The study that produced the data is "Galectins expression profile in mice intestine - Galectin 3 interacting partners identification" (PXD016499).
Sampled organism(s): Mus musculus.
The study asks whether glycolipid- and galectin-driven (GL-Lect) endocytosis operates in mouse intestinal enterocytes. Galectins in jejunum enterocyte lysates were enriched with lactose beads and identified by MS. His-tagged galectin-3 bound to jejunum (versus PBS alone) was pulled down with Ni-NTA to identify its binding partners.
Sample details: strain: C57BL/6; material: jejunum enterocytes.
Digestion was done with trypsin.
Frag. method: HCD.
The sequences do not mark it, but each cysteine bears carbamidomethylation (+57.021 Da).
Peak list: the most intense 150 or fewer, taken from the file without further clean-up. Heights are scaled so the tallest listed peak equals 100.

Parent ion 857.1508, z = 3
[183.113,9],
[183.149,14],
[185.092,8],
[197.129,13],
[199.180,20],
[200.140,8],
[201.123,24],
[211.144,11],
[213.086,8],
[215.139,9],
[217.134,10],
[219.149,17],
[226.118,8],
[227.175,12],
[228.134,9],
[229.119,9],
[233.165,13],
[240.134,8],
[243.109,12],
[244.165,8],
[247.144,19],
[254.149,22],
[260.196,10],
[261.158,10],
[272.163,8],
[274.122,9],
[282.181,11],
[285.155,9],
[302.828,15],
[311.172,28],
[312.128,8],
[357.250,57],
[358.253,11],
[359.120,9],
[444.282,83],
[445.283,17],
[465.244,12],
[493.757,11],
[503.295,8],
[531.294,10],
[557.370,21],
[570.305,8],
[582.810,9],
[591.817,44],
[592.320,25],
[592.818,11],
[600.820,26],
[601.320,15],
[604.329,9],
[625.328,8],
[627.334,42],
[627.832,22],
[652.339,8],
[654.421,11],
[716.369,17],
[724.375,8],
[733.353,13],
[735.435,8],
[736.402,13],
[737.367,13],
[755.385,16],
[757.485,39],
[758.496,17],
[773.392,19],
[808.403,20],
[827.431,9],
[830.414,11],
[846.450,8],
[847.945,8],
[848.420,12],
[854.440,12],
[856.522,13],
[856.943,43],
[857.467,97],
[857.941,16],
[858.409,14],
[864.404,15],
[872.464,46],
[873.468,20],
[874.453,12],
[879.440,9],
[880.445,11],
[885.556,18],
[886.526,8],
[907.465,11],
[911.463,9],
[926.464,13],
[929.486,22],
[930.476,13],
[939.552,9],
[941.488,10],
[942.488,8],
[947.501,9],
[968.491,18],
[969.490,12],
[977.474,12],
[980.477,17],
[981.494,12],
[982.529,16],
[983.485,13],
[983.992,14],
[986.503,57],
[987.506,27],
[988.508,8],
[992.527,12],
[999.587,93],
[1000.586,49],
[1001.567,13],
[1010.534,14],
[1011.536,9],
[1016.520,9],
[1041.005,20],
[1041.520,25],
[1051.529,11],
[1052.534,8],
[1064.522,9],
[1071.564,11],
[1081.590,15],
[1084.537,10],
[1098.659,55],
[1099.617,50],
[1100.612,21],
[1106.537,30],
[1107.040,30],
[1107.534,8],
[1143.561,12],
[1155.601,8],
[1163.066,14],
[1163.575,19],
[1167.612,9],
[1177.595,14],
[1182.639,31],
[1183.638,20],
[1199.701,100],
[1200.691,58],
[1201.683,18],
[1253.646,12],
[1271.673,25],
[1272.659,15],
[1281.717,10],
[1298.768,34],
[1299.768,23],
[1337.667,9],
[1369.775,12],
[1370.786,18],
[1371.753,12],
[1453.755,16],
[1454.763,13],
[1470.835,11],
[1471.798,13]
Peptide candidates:
1. VGLGGFGGAGVGGITAVTVNQSLLSPLK | 0.99
Modified residues: none; Calculated monoisotopic mass: 2568.4275 Da; Backbone bonds with an ion: 17 of 27; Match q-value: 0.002; Organism: Mus musculus; Specificity: one end was not made by the enzyme
Annotation: 183.113: int VT-H2O, 183.149: int PL-CO, 185.092: int SP, 197.129: int IT-H2O, 199.180: int LL-CO, 201.123: int VT, 211.144: int PL, 215.139: int IT, 227.175: int LL, 228.134: int GLG, 243.109: int NQ, 254.149: int GIT-H2O, 260.196: y2+, 272.163: int GIT, 285.155: int GLGG, 357.250: y3+, 358.253: y3+ isotope, 444.282: y4+, 445.283: y4+ isotope, 503.295: a6+, 531.294: b6+, 557.370: y5+, 570.305: b7-H2O+, 627.334: b8-H2O+, 716.369: b9+, 755.385: b10-H2O+, 757.485: y7+, 773.392: b10+, 854.440: b11-H2O+, 872.464: b11+, 873.468: b11+ isotope, 885.556: y8+, 911.463: b12-H2O+, 929.486: b12+, 968.491: b13-H2O+, 969.490: b13-H2O+ isotope, 986.503: b13+, 987.506: b13+ isotope, 988.508: b13+ 2nd isotope, 999.587: y9+, 1000.586: y9+ isotope, 1081.590: b14-H2O+, 1098.659: y10+, 1182.639: b15-H2O+, 1183.638: b15-H2O+ isotope, 1199.701: y11+, 1253.646: b16-H2O+, 1271.673: b16+, 1298.768: y12+, 1299.768: y12+ isotope, 1453.755: b18-H2O+, 1454.763: b18-H2O+ isotope, 1470.835: y14+, 1471.798: b18+